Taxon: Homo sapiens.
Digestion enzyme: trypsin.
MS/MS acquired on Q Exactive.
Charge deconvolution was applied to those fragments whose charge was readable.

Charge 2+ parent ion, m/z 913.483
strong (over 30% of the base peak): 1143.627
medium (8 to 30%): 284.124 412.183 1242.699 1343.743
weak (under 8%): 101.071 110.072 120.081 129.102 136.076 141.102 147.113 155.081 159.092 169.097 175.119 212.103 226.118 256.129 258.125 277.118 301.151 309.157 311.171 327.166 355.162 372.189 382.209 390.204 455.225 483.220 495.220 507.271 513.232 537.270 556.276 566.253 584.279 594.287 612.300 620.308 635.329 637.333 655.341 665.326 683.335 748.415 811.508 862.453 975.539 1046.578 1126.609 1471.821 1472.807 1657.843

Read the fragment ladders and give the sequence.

The precursor appears at m/z 913.483 with charge 2+; its neutral mass is 1824.951 Da.

For the y series, read from the C-terminus and start from water plus a proton (19.018):
y1 175.119: +156.101 = R
y(n) 507.271: +332.152 = an unassigned stretch
y(n) 635.329: +128.058 = Q
y(n) 748.415: +113.086 = L/I
y(n) 862.453: +114.038 = N
y(n) 975.539: +113.086 = L/I
y(n) 1046.578: +71.039 = A
y(n) 1143.627: +97.049 = P
y(n) 1242.699: +99.072 = V
y(n) 1343.743: +101.044 = T
y(n) 1471.821: +128.078 = Q
From the last y ion to the whole peptide (MH+): 354.14 = an unassigned stretch

From the N-terminus, the b series, with one proton (1.007) as its origin:
b2 169.097: +168.090 = a gap that could be A + P
b3 226.118: +57.021 = G
b4 355.162: +129.044 = E
b5 483.220: +128.058 = Q
b7 683.335: +200.115 = a gap that could be L/I + S, or T + V

Combined: (168.090 Da)GEQTVPALNLQ(332.152 Da)R. These steps give only the mass of each gap. Leu and Ile weigh the same, so both are written L.

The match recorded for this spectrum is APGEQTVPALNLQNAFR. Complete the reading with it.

168.090 = AP (calculated 168.090)
332.152 = NAF (calculated 332.148)
Its calculated mass is 1824.948 Da, and the precursor gives 1824.951.

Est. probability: 99%
Matched peaks: 175.119 -> y1, 507.271 -> y4, 635.329 -> y5, 748.415 -> y6, 862.453 -> y7, 975.539 -> y8, 1046.578 -> y9, 1143.627 -> y10, 1242.699 -> y11, 1343.743 -> y12, 1471.821 -> y13, 169.097 -> b2, 226.118 -> b3, 355.162 -> b4, 483.220 -> b5, 683.335 -> b7, 1126.609 -> y10-NH3, 566.253 -> b6-H2O, 665.326 -> b7-H2O, 141.102 -> a2, 327.166 -> a4, 455.225 -> a5, 655.341 -> a7, 155.081 -> internal PG, 284.124 -> internal PGE, 412.183 -> internal PGEQ, 513.232 -> internal PGEQT, 612.300 -> internal PGEQTV, 101.071 -> imm(Q), 120.081 -> imm(F)